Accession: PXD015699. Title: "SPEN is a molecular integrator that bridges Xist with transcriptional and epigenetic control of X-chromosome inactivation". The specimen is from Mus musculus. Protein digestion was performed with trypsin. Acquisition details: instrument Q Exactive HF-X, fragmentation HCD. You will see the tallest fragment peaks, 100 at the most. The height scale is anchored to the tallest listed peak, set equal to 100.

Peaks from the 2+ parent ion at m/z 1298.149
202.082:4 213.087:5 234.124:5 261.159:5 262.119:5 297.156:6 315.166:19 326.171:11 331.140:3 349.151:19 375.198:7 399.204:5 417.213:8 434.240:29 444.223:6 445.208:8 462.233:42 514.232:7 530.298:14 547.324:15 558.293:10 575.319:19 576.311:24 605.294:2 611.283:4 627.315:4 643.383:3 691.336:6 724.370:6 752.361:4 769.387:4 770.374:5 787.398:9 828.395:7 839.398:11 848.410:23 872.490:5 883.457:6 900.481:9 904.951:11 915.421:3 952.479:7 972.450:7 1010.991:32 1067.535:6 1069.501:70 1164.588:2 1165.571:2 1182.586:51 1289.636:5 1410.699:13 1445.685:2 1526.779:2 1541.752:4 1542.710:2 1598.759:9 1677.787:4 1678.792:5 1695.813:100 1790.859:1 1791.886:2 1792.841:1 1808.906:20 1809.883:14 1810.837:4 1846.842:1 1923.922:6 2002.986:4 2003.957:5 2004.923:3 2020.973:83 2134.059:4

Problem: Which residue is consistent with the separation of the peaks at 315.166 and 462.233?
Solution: The interval measures 147.067 and matches phenylalanine (F), residue mass 147.068.

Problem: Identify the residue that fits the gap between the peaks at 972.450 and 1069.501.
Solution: The spacing of 97.051 matches proline (P), whose residue mass is 97.053.

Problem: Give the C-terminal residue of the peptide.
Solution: Residue: arginine (R).

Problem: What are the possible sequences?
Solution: LSNFLPDLPGMIDLPGSHDNSSLR - very strong, 99%

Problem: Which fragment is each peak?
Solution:
int(SN): 202.08
int(PD): 213.09
int(NF-CO): 234.12
int(FL): 261.16
int(NF): 262.12
b3-H2O: 297.16
b3: 315.17
int(LPD): 326.17
int(SNF-H2O): 331.14
int(SNF): 349.15
int(LPGM): 399.20
a4: 434.24
b4-H2O: 444.22
b4-NH3: 445.21
b4: 462.23
int(PGMID): 514.23
a5: 547.32
b5-NH3: 558.29
b5: 575.32
y5: 576.31
int(PDLPGM): 611.28
int(PGMIDL): 627.32
y6: 691.34
b7-H2O: 769.39
b7-NH3: 770.37
b7: 787.40
y7: 828.40
y16-H2O++: 839.40
y16++: 848.41
a8: 872.49
b8-NH3: 883.46
b8: 900.48
y17++: 904.95
y8: 915.42
y9: 972.45
y19++: 1010.99
y10: 1069.50
y11: 1182.59
precursor-NH3++: 1289.64
y13: 1410.70
b14: 1526.78
y15: 1598.76
y16-H2O: 1677.79
y16-NH3: 1678.79
y16: 1695.81
y17: 1808.91
y18: 1923.92
y19-NH3: 2003.96
y19: 2020.97

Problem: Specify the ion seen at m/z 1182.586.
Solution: At m/z 1182.586: y11, corresponding to the last 11 residues (LPGSHDNSSLR), charge 1+.

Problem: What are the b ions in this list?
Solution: b3, b4, b5, b7, b8 and b14.